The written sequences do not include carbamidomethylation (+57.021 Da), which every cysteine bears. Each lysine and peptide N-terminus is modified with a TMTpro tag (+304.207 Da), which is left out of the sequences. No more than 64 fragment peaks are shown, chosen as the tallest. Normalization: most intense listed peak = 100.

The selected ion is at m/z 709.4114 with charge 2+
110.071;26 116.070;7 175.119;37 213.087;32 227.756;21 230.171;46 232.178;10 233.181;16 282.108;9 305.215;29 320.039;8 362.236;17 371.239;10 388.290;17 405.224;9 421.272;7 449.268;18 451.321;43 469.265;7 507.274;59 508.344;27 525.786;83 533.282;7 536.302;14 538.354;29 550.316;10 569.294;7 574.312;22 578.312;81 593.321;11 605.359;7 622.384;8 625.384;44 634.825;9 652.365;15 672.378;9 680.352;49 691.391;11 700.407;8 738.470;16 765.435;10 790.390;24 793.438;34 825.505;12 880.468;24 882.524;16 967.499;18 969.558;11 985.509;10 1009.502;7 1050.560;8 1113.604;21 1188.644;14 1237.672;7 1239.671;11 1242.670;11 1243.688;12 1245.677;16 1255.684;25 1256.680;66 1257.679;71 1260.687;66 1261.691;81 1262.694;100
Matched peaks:
y1: 451.32
y2: 538.35
y3: 625.38
y4: 738.47
y5: 825.51
y6: 882.52
y7: 969.56
b1: 362.24
b2: 449.27
b3: 536.30
b4: 593.32
b5: 680.35
b6: 793.44
b7: 880.47
b8: 967.50
a2: 421.27
p-H2O++: 700.41
tag ion: 305.22
Candidate peptides:
1. GSSGSLSSK (prob. 99%)
Calculated monoisotopic mass: 1416.8070 Da | Precursor error: +0.9 ppm | Share of listed intensity explained: 26% | Cleavages seen: 8 of 8 | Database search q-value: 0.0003 | Taxon: Homo sapiens | Measured neutral mass: 1416.808 Da

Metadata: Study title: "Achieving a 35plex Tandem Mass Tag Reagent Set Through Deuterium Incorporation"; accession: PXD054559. Organism(s): Homo sapiens. Sample details: material: cells. Cleavage enzyme: trypsin. Fragmentation was done with HCD.